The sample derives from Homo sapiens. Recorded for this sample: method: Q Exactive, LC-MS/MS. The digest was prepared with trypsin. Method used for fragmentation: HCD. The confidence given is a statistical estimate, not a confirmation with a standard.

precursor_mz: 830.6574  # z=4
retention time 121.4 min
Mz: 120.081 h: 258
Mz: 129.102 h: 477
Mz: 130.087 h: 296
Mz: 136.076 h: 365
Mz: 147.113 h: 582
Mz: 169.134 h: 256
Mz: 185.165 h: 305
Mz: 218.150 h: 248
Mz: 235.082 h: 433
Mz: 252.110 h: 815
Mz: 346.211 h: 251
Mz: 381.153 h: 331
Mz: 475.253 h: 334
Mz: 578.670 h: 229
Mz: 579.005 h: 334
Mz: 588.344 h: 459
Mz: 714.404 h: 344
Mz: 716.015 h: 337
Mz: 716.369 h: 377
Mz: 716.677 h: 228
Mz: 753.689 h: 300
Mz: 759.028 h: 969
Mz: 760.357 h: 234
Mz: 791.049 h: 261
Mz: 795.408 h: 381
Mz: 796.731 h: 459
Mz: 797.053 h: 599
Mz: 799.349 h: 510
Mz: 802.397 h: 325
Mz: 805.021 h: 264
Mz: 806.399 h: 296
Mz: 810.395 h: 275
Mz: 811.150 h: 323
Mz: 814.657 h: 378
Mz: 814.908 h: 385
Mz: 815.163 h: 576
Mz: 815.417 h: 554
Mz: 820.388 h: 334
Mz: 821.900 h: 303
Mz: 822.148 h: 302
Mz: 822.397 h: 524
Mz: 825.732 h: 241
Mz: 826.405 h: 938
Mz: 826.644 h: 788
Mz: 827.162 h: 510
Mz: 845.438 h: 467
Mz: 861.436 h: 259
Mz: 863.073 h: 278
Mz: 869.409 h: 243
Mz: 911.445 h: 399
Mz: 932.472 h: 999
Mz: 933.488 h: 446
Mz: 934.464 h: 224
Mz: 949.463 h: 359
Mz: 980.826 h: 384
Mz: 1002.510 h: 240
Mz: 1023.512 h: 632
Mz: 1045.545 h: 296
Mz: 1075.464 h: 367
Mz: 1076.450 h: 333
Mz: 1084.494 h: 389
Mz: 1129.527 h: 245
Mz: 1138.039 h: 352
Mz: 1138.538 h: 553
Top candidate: NHEAQIQDM[Oxidation]RQRHATALEELSEQLEQAK (strong)
Modified residues: oxidation on M9; Molecular formula: C136H223N45O50S; Calculated mass: 3318.6011 Da; Backbone bonds with an ion: 12 of 27; Organism: Homo sapiens; Neutral mass: 3318.600 Da
Assigned peaks:
| m/z | ion |
|---|---|
| 147.113 | y1 |
| 218.150 | y2 |
| 346.211 | y3 |
| 475.253 | y4 |
| 588.344 | y5 |
| 845.438 | y7 |
| 932.472 | y8 |
| 1045.545 | y9 |
| 795.408 | y20^3 |
| 1023.512 | y26^3 |
| 252.110 | b2 |
| 381.153 | b3 |
| 716.015 | b18^3 |
| 1138.039 | b19^2 |
| 759.028 | b19^3 |
| 796.731 | b20^3 |
| 825.732 | b21^3 |
| 911.445 | b23^3 |
| 129.102 | y1-18 |
| 130.087 | y1-17 |
| 235.082 | b2-17 |
| 1129.527 | b19-17^2 |
| 814.657 | p-64^4 |
| 826.405 | p-17^4 |
| 814.908 | p-64^4 M+1 |
| 815.163 | p-64^4 M+2 |
| 815.417 | p-64^4 M+3 |
| 1138.538 | b19^2 M+1 |